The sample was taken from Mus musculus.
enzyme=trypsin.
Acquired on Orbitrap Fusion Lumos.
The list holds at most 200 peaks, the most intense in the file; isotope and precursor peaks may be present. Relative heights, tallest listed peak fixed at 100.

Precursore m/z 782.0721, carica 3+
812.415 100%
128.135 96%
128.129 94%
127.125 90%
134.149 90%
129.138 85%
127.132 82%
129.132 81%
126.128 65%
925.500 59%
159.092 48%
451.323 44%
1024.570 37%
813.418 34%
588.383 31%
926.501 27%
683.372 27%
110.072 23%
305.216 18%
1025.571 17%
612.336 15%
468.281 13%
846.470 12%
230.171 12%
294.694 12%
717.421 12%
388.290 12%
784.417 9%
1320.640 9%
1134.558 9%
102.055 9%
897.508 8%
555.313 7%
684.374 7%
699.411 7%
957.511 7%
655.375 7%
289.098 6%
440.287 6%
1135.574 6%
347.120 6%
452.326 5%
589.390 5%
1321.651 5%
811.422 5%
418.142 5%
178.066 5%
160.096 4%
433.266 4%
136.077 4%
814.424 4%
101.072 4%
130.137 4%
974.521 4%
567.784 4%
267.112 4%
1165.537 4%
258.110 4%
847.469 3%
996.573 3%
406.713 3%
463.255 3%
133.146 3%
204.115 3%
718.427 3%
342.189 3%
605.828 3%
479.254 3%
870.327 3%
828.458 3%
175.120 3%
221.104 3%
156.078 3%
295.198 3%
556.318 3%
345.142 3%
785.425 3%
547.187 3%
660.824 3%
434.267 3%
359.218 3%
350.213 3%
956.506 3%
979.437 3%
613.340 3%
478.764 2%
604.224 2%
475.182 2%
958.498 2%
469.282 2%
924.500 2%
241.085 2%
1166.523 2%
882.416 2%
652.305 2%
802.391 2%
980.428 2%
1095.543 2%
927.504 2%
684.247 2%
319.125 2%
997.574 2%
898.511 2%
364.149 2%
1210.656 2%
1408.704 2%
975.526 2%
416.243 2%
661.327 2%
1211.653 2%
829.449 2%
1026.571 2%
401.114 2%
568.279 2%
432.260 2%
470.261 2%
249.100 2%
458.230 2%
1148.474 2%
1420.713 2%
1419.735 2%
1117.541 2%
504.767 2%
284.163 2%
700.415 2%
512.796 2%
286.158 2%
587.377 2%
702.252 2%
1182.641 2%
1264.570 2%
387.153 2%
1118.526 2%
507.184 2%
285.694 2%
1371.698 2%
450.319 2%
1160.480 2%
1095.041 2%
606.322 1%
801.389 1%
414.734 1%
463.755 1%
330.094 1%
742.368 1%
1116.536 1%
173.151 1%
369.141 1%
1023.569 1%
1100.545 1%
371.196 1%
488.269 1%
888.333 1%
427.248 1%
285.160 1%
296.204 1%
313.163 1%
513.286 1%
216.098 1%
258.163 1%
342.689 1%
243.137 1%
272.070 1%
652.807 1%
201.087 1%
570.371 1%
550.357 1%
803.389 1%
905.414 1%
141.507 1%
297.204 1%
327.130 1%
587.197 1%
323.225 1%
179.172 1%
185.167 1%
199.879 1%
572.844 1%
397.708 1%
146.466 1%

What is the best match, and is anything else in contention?
[TMTpro]-YSGAELVWC[Carbamidomethyl]QEEHK[TMTpro]
Conf.: almost certain

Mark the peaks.
mz,ion
451.32,y1
588.38,y2
294.69,y2²⁺
717.42,y3
359.22,y3²⁺
846.47,y4
974.52,y5
1134.56,y6
567.78,y6²⁺
1320.64,y7
660.82,y7²⁺
468.28,b1
555.31,b2
612.34,b3
683.37,b4
812.42,b5
925.50,b6
1024.57,b7
1210.66,b8
570.37,y2-H2O
699.41,y3-H2O
350.21,y3-H2O²⁺
828.46,y4-H2O
829.45,y4-NH3
414.73,y4-H2O²⁺
957.51,y5-NH3
478.76,y5-H2O²⁺
479.25,y5-NH3²⁺
1117.54,y6-NH3
652.31,y7-NH3²⁺
440.29,a1
655.38,a4
784.42,a5
897.51,a6
996.57,a7
201.09,int AE
216.10,int SGA
243.14,int EL
249.10,int EH-H2O
258.11,int QE
258.16,int VW-CO
267.11,int EH
286.16,int VW
289.10,int C[Carbamidomethyl]Q
319.13,int WC[Carbamidomethyl]-CO
345.14,int SGAE
347.12,int WC[Carbamidomethyl]
369.14,int QEE-H2O
371.20,int GAEL
387.15,int QEE
418.14,int C[Carbamidomethyl]QE
475.18,int WC[Carbamidomethyl]Q
547.19,int C[Carbamidomethyl]QEE
604.22,int WC[Carbamidomethyl]QE
101.07,imm(Q)
102.06,imm(E)
110.07,imm(H)
136.08,imm(Y)
159.09,imm(W)
305.22,tag ion
126.13,tag reporter
127.13,tag reporter
127.13,tag reporter
128.13,tag reporter
128.14,tag reporter
129.13,tag reporter
129.14,tag reporter
130.14,tag reporter
133.15,tag reporter
134.15,tag reporter
160.10,imm(W) M+1
295.20,y2²⁺ M+1
452.33,y1 M+1
469.28,b1 M+1
556.32,b2 M+1
589.39,y2 M+1
613.34,b3 M+1
652.81,y7-NH3²⁺ M+1
661.33,y7²⁺ M+1
684.37,b4 M+1
700.42,y3-H2O M+1
718.43,y3 M+1
785.43,a5 M+1
813.42,b5 M+1
814.42,b5 M+2
847.47,y4 M+1
898.51,a6 M+1
926.50,b6 M+1
927.50,b6 M+2
975.53,y5 M+1
997.57,a7 M+1
1025.57,b7 M+1
1026.57,b7 M+2
1211.65,b8 M+1
1321.65,y7 M+1

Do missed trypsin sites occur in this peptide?
None were missed.

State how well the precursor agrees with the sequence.
Calculated m/z 782.0678 implies an error of +5.5 ppm.

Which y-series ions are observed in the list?
y1, y2, y3, y4, y5, y6 and y7.